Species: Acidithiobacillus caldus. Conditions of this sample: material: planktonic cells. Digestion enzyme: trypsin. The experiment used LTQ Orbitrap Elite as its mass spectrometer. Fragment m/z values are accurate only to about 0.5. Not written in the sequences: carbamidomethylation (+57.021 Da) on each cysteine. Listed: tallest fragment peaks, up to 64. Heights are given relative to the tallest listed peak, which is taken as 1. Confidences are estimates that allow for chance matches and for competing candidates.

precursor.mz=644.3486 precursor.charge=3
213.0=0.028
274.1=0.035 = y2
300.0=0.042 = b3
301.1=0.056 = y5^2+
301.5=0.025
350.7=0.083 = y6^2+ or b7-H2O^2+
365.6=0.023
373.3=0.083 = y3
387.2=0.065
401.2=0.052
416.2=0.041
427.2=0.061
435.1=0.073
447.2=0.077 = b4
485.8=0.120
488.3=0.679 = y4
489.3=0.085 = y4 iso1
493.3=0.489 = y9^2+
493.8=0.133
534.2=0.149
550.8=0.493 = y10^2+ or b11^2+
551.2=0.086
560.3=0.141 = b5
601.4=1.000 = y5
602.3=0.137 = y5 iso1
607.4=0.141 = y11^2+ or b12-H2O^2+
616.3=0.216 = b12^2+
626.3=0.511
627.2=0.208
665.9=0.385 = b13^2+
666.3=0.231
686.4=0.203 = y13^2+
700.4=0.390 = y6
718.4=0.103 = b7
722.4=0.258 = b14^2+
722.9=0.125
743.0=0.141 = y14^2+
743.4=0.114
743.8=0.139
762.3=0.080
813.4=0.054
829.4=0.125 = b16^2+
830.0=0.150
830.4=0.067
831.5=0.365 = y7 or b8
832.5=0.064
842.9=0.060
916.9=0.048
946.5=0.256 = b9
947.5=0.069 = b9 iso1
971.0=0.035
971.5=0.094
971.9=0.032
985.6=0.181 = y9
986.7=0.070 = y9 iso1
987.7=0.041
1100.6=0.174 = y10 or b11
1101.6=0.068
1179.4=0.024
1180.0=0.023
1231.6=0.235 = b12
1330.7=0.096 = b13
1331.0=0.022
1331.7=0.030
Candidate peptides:
1) LDAFLSALDPGMVIDVVR: very strong, 99%
Calculated mass: 1930.0234 Da
Matched intensity: 69%
Cleavages seen: 10 of 17
Taxon: Acidithiobacillus caldus
Measured neutral mass: 1930.024 Da
Stretches of unproven order: L1-A3, S6-A7, L8-D9, P10-M12, V17-R18